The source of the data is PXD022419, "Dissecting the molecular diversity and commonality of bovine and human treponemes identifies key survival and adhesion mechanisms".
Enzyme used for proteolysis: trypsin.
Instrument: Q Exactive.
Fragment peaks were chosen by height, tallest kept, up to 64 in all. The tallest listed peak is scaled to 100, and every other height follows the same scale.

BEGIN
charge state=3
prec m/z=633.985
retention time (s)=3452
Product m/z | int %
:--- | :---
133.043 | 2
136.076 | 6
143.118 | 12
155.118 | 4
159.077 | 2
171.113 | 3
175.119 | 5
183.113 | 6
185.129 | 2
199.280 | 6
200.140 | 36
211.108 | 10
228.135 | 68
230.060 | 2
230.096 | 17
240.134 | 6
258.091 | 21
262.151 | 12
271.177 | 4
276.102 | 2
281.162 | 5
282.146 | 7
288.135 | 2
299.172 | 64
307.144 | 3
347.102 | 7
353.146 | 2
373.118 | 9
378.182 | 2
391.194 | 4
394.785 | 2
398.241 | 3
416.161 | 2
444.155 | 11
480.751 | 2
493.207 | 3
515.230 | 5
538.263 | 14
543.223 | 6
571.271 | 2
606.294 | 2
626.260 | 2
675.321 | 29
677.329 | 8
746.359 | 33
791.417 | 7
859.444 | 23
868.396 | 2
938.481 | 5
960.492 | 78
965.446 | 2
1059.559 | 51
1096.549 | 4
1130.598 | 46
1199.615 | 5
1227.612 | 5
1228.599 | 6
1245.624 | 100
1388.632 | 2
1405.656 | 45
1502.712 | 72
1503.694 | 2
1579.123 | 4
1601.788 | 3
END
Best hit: NLAVPC(+57.02)N(+0.98)AVTLAHFESR (confidence 0.99)
Molecular formula: C82H130N24O26S
Bonds covered: 15 of 16
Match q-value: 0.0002
Protein match: Large ribosomal subunit protein bL9 (rplI, A0A0B7GV99)
Observed mass: 1898.933 Da
Peak annotations: 133.043 C(cam) immonium | 143.118 int. AV-CO | 171.113 int. AV | 175.119 y1 | 185.129 int. LA | 200.140 a2 | 211.108 b2-NH3 | 228.135 b2 | 230.096 int. PC(+57.02)-CO | 258.091 int. PC(+57.02) | 262.151 y2 | 271.177 a3 | 281.162 b3-H2O | 282.146 b3-NH3 | 299.172 b3 | 347.102 int. C(+57.02)N(+0.98)A | 373.118 int. PC(+57.02)N(+0.98) | 391.194 y3 | 398.241 b4 | 444.155 int. PC(+57.02)N(+0.98)A | 480.751 y8^2 | 538.263 y4 | 543.223 int. PC(+57.02)N(+0.98)AV | 675.321 y5 | 746.359 y6 | 859.444 y7 | 960.492 y8 | 1059.559 y9 | 1130.598 y10 | 1227.612 y11-H2O | 1228.599 y11-NH3 | 1245.624 y11 | 1388.632 y12-NH3 | 1405.656 y12 | 1502.712 y13 | 1601.788 y14